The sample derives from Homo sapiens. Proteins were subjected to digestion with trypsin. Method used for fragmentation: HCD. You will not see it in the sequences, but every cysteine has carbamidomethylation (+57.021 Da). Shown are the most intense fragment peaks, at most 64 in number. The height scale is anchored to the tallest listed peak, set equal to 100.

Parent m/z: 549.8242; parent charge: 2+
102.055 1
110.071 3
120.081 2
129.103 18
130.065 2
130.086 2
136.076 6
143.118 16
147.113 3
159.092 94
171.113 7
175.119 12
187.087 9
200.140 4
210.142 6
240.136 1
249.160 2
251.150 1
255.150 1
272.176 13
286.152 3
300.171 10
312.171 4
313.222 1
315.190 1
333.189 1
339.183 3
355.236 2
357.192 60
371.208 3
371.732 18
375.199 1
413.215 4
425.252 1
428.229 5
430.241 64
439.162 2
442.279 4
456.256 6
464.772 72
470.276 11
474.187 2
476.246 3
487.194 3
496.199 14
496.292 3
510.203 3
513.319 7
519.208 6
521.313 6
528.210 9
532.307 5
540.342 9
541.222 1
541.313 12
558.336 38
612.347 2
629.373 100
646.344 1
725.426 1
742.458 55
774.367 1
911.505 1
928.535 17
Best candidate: GLWLAKPSAR
Match confidence: 0.99
Also possible: none
Calculated mass: 1097.6346 Da
Protein: Activated CDC42 kinase 1 (TNK2, Q07912)
Location: 545-554
Species: Homo sapiens
Observed mass: 1097.634 Da
Residues whose order the peaks leave open: S8-A9
Labelled peaks: y6+ at 629.37, imm W at 159.09, y8++ at 464.77, y4+ at 430.24, b3+ at 357.19, y7+ at 742.46, y5+ at 558.34, y7++ at 371.73, y8+ at 928.54, a2+ at 143.12, int(LW-CO) at 272.18, y1+ at 175.12, b5+ at 541.31, b4+ at 470.28, int(LW) at 300.17, b2+ at 171.11, a5+ at 513.32, y8-NH3++ at 456.26, y9++ at 521.31, a4+ at 442.28, y4-NH3+ at 413.22, int(AK) at 200.14, b3-H2O+ at 339.18, int(WLA) at 371.21, y6-NH3+ at 612.35, int(LAK) at 313.22, y7-NH3+ at 725.43, y6++ at 315.19, y3+ at 333.19, y8-NH3+ at 911.51